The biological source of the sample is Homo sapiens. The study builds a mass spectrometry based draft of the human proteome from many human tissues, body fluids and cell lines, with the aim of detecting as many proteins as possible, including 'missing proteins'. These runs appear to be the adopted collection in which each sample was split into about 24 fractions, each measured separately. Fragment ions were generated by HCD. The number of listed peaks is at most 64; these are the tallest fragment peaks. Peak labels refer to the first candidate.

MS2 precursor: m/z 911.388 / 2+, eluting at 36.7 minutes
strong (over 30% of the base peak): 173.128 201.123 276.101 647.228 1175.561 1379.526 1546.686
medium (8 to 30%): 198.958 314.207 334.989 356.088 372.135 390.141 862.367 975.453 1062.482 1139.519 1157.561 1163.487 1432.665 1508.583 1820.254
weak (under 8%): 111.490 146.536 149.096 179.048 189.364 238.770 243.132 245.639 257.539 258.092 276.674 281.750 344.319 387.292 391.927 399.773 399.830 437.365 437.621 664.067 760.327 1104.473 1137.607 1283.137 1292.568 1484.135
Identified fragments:
276.101 → y2
1175.561 → b10
1379.526 → y11
1546.686 → b13
201.123 → b2
647.228 → y5
173.128 → a2
1508.583 → y12
372.135 → y3-H2O
314.207 → b3
1157.561 → b10-H2O
390.141 → y3
1432.665 → b12
1062.482 → b9
179.048 → y1
243.132 → int(LE)
258.092 → y2-H2O
Proposed sequence: SLLESEDC[Carbamidomethyl]KLPC[Carbamidomethyl]NPC[Carbamidomethyl] (very high, 99%)
PTMs: carbamidomethylation on C8, carbamidomethylation on C12 and carbamidomethylation on C15; Calculated mass: 1820.7743 Da; Explained intensity: 68%; Source protein: Keratin, type I cuticular Ha4 (KRT34, O76011); Taxon: Homo sapiens; Measured neutral mass: 1820.761 Da; Residues whose order the peaks leave open: S1-L2, S5-K9, P11-C12